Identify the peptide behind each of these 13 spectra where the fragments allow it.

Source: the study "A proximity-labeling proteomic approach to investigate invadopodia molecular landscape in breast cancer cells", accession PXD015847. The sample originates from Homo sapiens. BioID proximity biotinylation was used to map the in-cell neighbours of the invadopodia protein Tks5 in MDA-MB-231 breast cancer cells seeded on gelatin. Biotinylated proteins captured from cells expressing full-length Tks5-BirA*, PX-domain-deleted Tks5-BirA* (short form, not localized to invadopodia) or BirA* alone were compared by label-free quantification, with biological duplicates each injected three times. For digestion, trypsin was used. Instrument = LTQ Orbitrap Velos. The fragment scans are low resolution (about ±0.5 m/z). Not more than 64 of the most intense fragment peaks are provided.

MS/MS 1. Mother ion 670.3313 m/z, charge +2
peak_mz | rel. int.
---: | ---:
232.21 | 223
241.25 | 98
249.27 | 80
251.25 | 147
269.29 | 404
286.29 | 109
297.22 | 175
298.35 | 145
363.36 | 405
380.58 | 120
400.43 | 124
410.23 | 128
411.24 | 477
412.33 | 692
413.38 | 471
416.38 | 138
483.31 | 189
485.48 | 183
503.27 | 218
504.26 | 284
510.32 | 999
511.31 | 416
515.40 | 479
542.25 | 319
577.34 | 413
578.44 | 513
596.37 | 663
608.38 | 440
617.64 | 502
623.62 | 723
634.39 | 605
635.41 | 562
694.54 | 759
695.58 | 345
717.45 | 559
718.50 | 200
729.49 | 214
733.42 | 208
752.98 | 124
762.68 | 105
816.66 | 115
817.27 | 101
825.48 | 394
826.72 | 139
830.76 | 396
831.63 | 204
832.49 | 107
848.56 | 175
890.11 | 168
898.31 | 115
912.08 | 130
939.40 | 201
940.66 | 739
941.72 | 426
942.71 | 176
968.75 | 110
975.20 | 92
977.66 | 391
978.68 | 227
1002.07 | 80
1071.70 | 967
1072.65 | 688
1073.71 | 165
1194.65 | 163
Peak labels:
232.21	y2 +GR
363.36	y3 +M
510.32	y4 +F
623.62	y5 +L
694.54	y6 +A
825.48	y7 +M
940.66	y8 +D
1071.70	y9 +M
269.29	b2 +[Acetyl]-LL
400.43	b3 +M
515.40	b4 +D
717.45	b6 +MA
830.76	b7 +L
977.66	b8 +F
251.25	b2-H2O
241.25	a2
511.31	y4 M+1
695.58	y6 M+1
718.50	b6 M+1
831.63	b7 M+1
941.72	y8 M+1
978.68	b8 M+1
1072.65	y9 M+1
Suggested sequence: [Acetyl]-LLMDMALFMGR (85%) or none of these (15%)
PTMs: acetylation on the N-terminus
Chemical formula: C59H98N14O15S3
Bond coverage: 8 of 10
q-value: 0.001
Protein match: Nuclear pore complex protein Nup98-Nup96 (NUP98, P52948)

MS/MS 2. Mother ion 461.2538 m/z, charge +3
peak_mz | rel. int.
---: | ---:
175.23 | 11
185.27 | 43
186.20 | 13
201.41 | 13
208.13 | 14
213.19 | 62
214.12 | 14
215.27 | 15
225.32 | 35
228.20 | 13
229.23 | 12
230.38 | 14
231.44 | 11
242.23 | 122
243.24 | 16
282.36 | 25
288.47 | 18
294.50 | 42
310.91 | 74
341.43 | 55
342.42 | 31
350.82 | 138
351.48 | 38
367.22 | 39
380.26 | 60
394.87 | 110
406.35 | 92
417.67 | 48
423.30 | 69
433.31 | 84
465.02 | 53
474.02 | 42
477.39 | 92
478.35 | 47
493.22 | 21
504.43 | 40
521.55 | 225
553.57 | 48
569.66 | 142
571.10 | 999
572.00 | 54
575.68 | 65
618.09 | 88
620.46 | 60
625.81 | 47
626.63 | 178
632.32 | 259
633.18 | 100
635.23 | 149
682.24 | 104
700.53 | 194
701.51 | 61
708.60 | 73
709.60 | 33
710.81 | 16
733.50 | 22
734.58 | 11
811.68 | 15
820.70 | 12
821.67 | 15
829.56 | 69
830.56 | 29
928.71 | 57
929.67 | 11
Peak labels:
700.53	y5
350.82	y5^2
829.56	y6 +E
928.71	y7 +V
465.02	y7^2
521.55	y8^2 +L
571.10	y9^2 +V
635.23	y10^2 +Q
242.23	b2 +IQ
341.43	b3 +V
553.57	b5 +LV
406.35	y6-H2O^2
225.32	b2-NH3
701.51	y5 M+1
830.56	y6 M+1
929.67	y7 M+1
Suggested sequence: IQVLVEPDH[Carbamidomethyl]FK (45%) or IQVLVEPD[Carbamidomethyl]HFK (30%) or none of these (25%)
Positional isomers that this scan does not fully resolve.

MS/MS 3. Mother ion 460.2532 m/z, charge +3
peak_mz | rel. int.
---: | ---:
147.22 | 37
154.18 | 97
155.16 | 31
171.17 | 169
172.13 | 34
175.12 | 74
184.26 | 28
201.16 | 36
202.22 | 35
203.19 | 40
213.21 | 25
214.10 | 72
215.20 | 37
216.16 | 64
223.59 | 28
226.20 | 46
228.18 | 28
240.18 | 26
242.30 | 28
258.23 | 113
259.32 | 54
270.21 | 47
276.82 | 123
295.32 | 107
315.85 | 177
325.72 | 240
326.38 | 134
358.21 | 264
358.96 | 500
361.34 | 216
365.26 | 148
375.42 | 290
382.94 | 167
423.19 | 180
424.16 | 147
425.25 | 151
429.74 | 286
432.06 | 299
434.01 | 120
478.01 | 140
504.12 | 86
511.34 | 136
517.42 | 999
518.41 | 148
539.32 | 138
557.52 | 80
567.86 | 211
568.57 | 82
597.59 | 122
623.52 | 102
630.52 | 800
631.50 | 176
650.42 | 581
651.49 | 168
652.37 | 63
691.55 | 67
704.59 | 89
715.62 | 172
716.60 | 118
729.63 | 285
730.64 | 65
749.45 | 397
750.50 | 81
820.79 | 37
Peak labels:
147.22	y1 +K
517.42	y5
630.52	y6 +L
315.85	y6^2
729.63	y7 +V
365.26	y7^2
478.01	y9^2 +PQ
258.23	b2 +RT
425.25	b3 +S[Phospho]
650.42	b5 +PQ
325.72	b5^2
749.45	b6 +V
375.42	b6^2
432.06	b7^2 +L
504.12	b9^2 +GS
242.30	y2-H2O
240.18	b2-H2O
276.82	b5-H3PO4^2
326.38	b6-H3PO4^2
382.94	b7-H3PO4^2
511.34	b10-H3PO4^2
567.86	b11-H3PO4^2
518.41	y5 M+1
631.50	y6 M+1
730.64	y7 M+1
750.50	b6 M+1
Suggested sequence: RTS[Phospho]PQVLGSILK (95%)
PTMs: phosphorylation on S3
Chemical formula: C57H104N17O20P
Bond coverage: 7 of 11
Protein match: FMR1-interacting protein NUFIP2 (NUFIP2, Q7Z417)

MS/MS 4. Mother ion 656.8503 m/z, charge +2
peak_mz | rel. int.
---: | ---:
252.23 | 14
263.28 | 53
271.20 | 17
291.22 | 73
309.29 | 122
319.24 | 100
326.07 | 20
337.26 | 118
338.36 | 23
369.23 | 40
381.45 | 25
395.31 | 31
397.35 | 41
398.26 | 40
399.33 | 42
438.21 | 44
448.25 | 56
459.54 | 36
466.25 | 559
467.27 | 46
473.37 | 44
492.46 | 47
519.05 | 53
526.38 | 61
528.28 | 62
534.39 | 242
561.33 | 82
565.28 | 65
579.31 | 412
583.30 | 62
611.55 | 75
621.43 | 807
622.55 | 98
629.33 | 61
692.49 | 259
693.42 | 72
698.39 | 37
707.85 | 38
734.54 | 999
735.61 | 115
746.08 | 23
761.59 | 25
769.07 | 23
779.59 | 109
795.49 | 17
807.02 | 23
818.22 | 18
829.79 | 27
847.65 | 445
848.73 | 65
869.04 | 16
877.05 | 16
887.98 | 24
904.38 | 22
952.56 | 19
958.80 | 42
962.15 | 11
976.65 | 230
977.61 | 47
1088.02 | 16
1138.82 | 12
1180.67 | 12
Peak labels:
534.39	y4
621.43	y5 +S
734.54	y6 +L
847.65	y7 +I
976.65	y8 +E
337.26	b2 +[Acetyl]-FF
466.25	b3 +E
579.31	b4 +I
692.49	b5 +L
779.59	b6 +S
319.24	b2-H2O
448.25	b3-H2O
561.33	b4-H2O
761.59	b6-H2O
309.29	a2
438.21	a3
467.27	b3 M+1
622.55	y5 M+1
693.42	b5 M+1
735.61	y6 M+1
848.73	y7 M+1
977.61	y8 M+1
Suggested sequence: [Acetyl]-FFEILSPVYR (80%) or none of these (20%)

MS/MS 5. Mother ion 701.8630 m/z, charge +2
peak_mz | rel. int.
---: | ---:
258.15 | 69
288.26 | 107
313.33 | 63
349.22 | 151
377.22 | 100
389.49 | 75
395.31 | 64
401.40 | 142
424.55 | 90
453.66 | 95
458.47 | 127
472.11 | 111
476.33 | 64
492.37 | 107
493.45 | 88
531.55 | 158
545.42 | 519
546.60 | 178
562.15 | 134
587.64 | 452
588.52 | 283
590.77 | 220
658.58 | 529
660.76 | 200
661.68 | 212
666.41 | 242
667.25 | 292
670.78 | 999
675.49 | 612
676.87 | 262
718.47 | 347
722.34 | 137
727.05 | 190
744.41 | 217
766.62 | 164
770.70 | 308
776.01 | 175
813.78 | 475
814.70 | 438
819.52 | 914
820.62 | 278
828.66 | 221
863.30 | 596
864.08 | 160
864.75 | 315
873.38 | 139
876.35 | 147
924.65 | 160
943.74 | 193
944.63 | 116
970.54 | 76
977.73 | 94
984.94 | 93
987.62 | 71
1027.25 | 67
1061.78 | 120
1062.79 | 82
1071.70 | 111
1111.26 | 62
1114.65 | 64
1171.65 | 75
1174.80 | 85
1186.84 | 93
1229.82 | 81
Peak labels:
288.26	y2 +LR
401.40	y3 +I
458.47	y4 +G
545.42	y5 +S
658.58	y6 +I
828.66	y8 +GL
943.74	y9 +D
1071.70	y10 +Q
1186.84	y11 +D
546.60	y5 M+1
944.63	y9 M+1
Suggested sequence: TN[Deamidated]DQDGLISGILR (60%) or TNDQDGLISGILR picked at isotope +1 (10%) or none of these (30%)

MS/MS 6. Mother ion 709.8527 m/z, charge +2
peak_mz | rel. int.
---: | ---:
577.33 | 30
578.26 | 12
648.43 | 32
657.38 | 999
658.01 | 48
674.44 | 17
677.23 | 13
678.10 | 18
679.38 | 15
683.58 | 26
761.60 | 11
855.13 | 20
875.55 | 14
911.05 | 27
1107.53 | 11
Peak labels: none
Suggested sequence: no reliable match

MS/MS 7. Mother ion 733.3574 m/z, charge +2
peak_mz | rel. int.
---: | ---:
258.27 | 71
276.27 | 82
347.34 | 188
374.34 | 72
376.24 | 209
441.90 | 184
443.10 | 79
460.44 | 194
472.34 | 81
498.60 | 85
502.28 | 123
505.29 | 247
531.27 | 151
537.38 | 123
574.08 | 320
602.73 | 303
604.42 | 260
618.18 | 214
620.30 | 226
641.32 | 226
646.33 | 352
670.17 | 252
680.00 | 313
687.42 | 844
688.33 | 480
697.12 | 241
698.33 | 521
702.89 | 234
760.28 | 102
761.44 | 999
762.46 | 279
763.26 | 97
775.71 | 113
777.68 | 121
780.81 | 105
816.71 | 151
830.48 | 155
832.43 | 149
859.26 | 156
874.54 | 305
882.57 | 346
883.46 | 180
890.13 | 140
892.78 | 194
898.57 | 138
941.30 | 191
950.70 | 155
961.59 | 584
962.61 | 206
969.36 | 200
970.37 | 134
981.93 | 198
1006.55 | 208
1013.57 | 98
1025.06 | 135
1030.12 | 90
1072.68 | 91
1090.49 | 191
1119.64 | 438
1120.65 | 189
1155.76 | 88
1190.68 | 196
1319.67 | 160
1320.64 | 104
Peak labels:
276.27	y2 +EK
347.34	y3 +A
460.44	y4 +L
531.27	y5 +A
646.33	y6 +D
761.44	y7 +D
874.54	y8 +I
961.59	y9 +S
1090.49	y10 +E
602.73	y11^2 +L
376.24	b3 +[Formyl]-SFL
505.29	b4 +E
1006.55	b9
1119.64	b10 +L
1190.68	b11 +A
1319.67	b12 +E
258.27	y2-H2O
687.42	b6-H2O
688.33	b6-H2O M+1
762.46	y7 M+1
962.61	y9 M+1
1120.65	b10 M+1
1320.64	b12 M+1
Suggested sequence: [Formyl]-SFLESIDDALAEK (85%) or none of these (15%)
PTMs: formylation on the N-terminus
Chemical formula: C64H100N14O25
Bond coverage: 11 of 12
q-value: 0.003
Protein match: TGF-beta-activated kinase 1 and MAP3K7-binding protein 1 (TAB1, Q15750)

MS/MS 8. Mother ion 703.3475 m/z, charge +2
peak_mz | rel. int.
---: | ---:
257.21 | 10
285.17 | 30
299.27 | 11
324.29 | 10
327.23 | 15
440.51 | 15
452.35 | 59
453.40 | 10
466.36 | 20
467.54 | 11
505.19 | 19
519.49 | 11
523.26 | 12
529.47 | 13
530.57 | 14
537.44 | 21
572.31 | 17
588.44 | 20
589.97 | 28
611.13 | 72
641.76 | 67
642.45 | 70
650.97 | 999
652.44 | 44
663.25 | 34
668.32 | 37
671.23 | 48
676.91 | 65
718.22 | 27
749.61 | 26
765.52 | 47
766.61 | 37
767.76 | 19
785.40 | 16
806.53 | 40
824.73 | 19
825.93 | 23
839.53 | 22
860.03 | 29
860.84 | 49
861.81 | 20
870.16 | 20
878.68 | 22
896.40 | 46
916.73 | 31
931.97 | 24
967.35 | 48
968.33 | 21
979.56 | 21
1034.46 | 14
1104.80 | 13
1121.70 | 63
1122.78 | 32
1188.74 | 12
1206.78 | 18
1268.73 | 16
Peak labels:
749.61	y5
806.53	y6 +G
1121.70	y9 +SVE
285.17	b2 +HF
1122.78	y9 M+1
Suggested sequence: HFSVEGQLE[Carbamidomethyl]FR (35%) or none of these (65%)

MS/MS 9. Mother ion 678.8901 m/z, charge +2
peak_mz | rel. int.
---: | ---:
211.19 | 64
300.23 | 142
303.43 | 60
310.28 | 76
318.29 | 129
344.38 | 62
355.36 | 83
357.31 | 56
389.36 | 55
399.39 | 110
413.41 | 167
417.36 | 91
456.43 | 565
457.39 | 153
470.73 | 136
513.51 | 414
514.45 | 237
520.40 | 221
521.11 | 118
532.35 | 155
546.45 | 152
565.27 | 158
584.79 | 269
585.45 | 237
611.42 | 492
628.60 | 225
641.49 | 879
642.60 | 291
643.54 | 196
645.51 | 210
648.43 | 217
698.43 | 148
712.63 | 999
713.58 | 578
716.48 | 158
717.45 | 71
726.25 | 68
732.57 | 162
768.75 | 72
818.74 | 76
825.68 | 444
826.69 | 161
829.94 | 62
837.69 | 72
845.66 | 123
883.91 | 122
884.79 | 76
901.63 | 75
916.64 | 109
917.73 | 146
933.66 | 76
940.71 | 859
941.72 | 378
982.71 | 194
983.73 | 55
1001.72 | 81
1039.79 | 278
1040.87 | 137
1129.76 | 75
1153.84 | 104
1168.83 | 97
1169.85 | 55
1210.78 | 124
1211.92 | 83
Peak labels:
456.43	y4
641.49	y5 +K[Carbamidomethyl]
712.63	y6 +A
825.68	y7 +L
413.41	y7^2
940.71	y8 +D
1039.79	y9 +V
520.40	y9^2
1168.83	y10 +E
628.60	y11^2 +S
318.29	b3 +TSE
417.36	b4 +V
532.35	b5 +D
645.51	b6 +L
716.48	b7 +A
901.63	b8 +K[Carbamidomethyl]
1210.78	b11 +PLV
300.23	b3-H2O
399.39	b4-H2O
698.43	b7-H2O
389.36	a4
457.39	y4 M+1
642.60	y5 M+1
713.58	y6 M+1
717.45	b7 M+1
826.69	y7 M+1
941.72	y8 M+1
1040.87	y9 M+1
1169.85	y10 M+1
1211.92	b11 M+1
Suggested sequence: TSEVDLAK[Carbamidomethyl]PLVK (75%) or none of these (25%)

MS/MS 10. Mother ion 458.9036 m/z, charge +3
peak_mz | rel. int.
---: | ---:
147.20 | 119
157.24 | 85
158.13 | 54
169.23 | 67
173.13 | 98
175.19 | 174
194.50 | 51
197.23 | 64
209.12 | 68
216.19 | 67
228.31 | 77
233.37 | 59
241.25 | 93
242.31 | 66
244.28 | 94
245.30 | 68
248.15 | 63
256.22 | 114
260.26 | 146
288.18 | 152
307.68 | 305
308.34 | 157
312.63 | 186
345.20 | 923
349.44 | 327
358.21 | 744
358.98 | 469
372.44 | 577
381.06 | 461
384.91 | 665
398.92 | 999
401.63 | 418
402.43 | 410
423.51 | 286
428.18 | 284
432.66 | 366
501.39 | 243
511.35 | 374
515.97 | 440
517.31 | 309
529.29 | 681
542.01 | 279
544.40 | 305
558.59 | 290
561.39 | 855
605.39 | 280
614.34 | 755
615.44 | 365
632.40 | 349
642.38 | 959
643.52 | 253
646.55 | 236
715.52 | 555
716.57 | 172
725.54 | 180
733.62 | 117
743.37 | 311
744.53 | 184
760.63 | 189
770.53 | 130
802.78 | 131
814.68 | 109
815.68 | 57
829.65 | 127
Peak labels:
175.19	y1 +R
288.18	y2 +L
345.20	y3 +G
173.13	y3^2
561.39	y5 +TD
632.40	y6 +A
529.29	b4
642.38	b5 +L
743.37	b6 +T
372.44	b6^2
515.97	b9^2 +ATD
544.40	b10^2 +G
157.24	b2^2 or y1-H2O
643.52	b5 M+1
744.53	b6 M+1
Suggested sequence: [Acetyl]-RNESLTATDGLR (85%) or none of these (15%)
PTMs: acetylation on the N-terminus
Chemical formula: C55H95N19O22
Bond coverage: 7 of 11
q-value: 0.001
Protein match: SH3 and PX domain-containing protein 2A (SH3PXD2A, Q5TCZ1)

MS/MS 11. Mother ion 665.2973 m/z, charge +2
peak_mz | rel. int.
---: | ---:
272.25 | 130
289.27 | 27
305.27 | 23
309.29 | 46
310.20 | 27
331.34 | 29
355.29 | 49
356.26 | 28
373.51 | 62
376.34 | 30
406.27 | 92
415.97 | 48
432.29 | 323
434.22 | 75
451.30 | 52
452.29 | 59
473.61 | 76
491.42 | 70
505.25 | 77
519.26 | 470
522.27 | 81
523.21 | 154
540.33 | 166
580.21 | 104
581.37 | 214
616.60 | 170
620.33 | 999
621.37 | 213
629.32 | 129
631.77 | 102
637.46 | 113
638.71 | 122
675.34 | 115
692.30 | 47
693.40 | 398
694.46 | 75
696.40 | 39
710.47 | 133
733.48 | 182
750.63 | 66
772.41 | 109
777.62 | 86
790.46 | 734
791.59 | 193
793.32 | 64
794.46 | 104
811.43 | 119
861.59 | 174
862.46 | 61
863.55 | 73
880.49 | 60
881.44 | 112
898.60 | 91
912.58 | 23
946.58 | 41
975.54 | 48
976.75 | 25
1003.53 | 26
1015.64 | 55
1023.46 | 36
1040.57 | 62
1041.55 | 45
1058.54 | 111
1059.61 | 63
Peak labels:
272.25	y2 +PR
432.29	y3 +C[Carbamidomethyl]
519.26	y4 +S
620.33	y5 +T
733.48	y6 +L
790.46	y7 +G
861.59	y8 +A
975.54	y9 +N
581.37	y11^2 +DA
355.29	b4
540.33	b6 +NA
710.47	b8 +GL
811.43	b9 +T
898.60	b10 +S
1058.54	b11 +C[Carbamidomethyl]
772.41	y7-H2O
451.30	b5-H2O
452.29	b5-NH3
522.27	b6-H2O
523.21	b6-NH3
580.21	b7-NH3
692.30	b8-H2O
693.40	b8-NH3
794.46	b9-NH3
880.49	b10-H2O
881.44	b10-NH3
1040.57	b11-H2O
621.37	y5 M+1
694.46	b8-NH3 M+1
791.59	y7 M+1
862.46	y8 M+1
1059.61	b11 M+1
Suggested sequence: D[Dehydrated]ADANAGLTSC[Carbamidomethyl]PR (80%) or DAD[Dehydrated]ANAGLTSC[Carbamidomethyl]PR (10%)
Positional isomers that this scan does not fully resolve.
Protein match: SH3 and PX domain-containing protein 2A (SH3PXD2A, Q5TCZ1)

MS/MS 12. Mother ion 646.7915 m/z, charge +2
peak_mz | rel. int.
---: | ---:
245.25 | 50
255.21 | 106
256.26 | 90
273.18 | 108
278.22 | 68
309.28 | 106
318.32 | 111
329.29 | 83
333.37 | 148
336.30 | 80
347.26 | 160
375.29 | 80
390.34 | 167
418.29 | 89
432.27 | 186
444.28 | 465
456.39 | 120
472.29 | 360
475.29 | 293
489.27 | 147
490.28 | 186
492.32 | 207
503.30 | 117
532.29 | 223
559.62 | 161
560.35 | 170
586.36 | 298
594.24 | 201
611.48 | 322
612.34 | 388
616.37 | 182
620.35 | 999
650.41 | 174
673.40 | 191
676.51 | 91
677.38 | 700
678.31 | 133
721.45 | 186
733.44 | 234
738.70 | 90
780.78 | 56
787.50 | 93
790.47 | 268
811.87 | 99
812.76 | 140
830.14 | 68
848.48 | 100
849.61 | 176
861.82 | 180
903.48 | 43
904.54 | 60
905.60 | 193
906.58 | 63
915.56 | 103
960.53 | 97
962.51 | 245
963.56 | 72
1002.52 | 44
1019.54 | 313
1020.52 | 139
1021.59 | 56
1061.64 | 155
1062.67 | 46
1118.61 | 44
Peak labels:
333.37	y2 +WK
620.35	y4 +DD[Carbamidomethyl]
677.38	y5 +G
790.47	y6 +I
905.60	y7 +D
1019.54	y8 +N
1118.61	y9 +V
503.30	b5
616.37	b6 +I
673.40	b7 +G
960.53	b9 +DD[Carbamidomethyl]
444.28	y7-H2O^2
1002.52	y8-NH3
475.29	a5
678.31	y5 M+1
906.58	y7 M+1
1020.52	y8 M+1
Suggested sequence: SSVNDIGDD[Carbamidomethyl]WK (30%) or SSVNDIGD[Carbamidomethyl]DWK (30%) or SSVND[Carbamidomethyl]IGDDWK (5%) or none of these (35%)
Positional isomers that this scan does not fully resolve.

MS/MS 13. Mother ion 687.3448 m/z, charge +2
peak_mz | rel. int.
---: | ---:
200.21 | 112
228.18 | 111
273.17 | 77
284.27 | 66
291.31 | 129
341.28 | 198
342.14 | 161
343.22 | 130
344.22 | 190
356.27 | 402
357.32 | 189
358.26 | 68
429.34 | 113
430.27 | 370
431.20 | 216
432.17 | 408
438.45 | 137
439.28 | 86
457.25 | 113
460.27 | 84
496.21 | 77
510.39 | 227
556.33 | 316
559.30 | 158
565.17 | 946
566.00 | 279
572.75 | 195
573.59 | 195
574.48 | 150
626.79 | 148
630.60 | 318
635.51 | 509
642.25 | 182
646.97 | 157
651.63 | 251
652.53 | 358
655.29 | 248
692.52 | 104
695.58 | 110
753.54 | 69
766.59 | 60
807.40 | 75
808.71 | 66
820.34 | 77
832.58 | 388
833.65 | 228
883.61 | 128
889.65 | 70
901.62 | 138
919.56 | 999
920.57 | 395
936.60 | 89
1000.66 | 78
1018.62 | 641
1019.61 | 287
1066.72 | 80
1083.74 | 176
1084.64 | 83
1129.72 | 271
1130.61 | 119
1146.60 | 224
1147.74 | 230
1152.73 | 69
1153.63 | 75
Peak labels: none
Suggested sequence: no peptide assigned